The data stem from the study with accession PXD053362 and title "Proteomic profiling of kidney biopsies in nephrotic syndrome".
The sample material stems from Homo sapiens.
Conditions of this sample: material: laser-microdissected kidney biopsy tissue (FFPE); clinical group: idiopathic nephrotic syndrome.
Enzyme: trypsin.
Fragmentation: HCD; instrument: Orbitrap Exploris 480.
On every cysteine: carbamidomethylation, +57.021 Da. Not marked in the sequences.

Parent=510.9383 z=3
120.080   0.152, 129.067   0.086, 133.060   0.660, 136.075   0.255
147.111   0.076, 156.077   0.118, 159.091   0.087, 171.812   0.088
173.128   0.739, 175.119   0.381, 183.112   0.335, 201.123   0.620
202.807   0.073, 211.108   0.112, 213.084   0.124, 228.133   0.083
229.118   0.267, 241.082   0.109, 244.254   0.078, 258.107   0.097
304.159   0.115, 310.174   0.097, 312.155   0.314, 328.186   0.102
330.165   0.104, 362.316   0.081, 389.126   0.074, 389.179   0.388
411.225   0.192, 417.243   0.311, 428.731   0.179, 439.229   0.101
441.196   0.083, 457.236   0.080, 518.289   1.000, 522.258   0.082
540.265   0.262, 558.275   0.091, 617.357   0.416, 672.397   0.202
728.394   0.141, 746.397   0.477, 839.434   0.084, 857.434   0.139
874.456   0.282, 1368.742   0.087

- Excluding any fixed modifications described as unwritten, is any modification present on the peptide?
  No reportable modification.

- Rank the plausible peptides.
  1. EVVETVQEVTLER | secure

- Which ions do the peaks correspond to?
  175.119 [y(1)], 201.123 [a(2)], 211.108 [b(2)-18], 228.133 [VQ internal], 229.118 [b(2)], 258.107 [QE internal], 304.159 [y(2)], 310.174 [b(3)-18], 312.155 [VET-18 internal], 328.186 [b(3)], 330.165 [VET internal], 417.243 [y(3)], 428.731 [y(7)-18^2], 518.289 [y(4)], 540.265 [b(5)-18], 558.275 [b(5)], 617.357 [y(5)], 728.394 [y(6)-18], 746.397 [y(6)], 857.434 [y(7)-17], 874.456 [y(7)]

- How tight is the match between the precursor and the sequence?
  Calculated m/z: 510.9385; error: -0.4 ppm.

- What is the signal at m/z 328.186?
  m/z: 328.186 | Ion: b(3) | Description: the first 3 residues (EVV), charge 1+

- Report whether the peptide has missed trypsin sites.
  No site was missed.

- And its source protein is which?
  Gasdermin-A (GSDMA, Q96QA5), residues 155 to 167.